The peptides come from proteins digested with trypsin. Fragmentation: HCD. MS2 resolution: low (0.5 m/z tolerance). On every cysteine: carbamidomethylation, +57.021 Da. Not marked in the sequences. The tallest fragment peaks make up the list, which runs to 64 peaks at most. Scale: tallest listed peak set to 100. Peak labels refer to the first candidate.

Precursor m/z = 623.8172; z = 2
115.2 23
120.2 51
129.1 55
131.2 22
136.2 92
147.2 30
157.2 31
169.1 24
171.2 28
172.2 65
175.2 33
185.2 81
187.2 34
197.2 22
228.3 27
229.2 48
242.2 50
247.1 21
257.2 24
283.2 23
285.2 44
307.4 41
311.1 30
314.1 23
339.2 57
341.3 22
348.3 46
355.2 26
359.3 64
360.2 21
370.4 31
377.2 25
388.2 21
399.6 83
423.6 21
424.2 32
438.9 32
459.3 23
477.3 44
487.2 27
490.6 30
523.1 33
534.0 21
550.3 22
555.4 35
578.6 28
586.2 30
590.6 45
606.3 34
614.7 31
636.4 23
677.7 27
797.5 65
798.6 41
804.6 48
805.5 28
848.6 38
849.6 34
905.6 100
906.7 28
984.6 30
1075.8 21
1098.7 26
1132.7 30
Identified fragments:
- y_9, 905.6
- b_2, 172.2
- y_1-18, 129.1
- b_3, 229.2
- y_8, 804.6
- y_4, 348.3
- y_6, 590.6
- y_5, 477.3
- parent-18^2, 614.7
- y_12, 1132.7
- y_1, 147.2
- y_9 M+1, 906.7
- y_8 M+1, 805.5
- y_5-18, 459.3
- y_11, 1075.8
Call: NGGLTDVIESGGK, 99%
Modified residues: none | Theoretical neutral mass: 1245.6201 Da | Bond coverage: 9 of 12